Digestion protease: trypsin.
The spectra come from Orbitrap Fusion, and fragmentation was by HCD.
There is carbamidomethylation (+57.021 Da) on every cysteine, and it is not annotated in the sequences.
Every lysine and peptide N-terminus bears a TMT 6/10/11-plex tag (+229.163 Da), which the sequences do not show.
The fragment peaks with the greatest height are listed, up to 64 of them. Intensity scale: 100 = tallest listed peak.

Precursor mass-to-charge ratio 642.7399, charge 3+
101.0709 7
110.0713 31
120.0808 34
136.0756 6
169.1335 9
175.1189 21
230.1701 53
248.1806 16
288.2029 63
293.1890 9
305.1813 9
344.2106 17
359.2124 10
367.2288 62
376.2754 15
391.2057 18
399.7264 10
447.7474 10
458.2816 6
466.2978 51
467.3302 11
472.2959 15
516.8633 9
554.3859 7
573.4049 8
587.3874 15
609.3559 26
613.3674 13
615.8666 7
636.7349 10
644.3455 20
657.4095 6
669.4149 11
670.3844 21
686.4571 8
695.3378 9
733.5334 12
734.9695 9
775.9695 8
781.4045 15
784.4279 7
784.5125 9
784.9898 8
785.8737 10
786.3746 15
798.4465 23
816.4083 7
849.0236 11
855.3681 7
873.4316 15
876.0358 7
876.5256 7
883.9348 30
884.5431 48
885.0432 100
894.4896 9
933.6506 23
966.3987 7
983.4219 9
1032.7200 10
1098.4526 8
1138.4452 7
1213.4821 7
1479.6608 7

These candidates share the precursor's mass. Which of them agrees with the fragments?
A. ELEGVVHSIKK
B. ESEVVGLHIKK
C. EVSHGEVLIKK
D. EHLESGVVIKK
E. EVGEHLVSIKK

The answer is EVGEHLVSIKK, option E. Tally of matched b and y ions: 8 for A, 5 for B, 7 for C, 7 for D and 16 for E.

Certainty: 99%
Ions assigned:
110.0713 → imm(H)
230.1701 → whole tag
359.2124 → b1+
376.2754 → y1+
391.2057 → b5++
447.7474 → b6++
458.2816 → b2+
467.3302 → y4++
516.8633 → y5++
573.4049 → y6++
636.7349 → prec-H2O+++
644.3455 → b4+
733.5334 → y2+
734.9695 → y9++
775.9695 → b10++
781.4045 → b5+
894.4896 → b6+
933.6506 → y4+
1032.7200 → y5+